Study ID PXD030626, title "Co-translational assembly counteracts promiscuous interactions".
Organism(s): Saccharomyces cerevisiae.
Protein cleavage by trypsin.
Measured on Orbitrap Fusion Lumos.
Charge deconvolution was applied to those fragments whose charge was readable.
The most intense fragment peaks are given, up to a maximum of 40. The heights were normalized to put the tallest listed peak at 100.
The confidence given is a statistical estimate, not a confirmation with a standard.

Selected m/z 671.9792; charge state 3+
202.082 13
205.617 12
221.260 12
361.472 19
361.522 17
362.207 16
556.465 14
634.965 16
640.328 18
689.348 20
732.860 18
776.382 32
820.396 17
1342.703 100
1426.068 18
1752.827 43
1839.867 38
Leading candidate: SSSNSSSSGHQNEIHIGASK
Assignment confidence: 0.90
Modified residues: none | Error: +0.5 ppm | Explained intensity: 40% | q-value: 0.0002 | Protein: Sorting nexin-41 (SNX41, Q04053) | Organism: Saccharomyces cerevisiae | Observed mass: 2012.916 Da | Stretches of unproven order: N4-S5, S8-I16, G17-K20
Ion assignments:
202.082 13 none
205.617 12 none
221.260 12 none
361.472 19 none
361.522 17 none
362.207 16 y4
556.465 14 none
634.965 16 none
640.328 18 none
689.348 20 y13++
732.860 18 y14++
776.382 32 y15++
820.396 17 none
1342.703 100 none
1426.068 18 none
1752.827 43 y17
1839.867 38 y18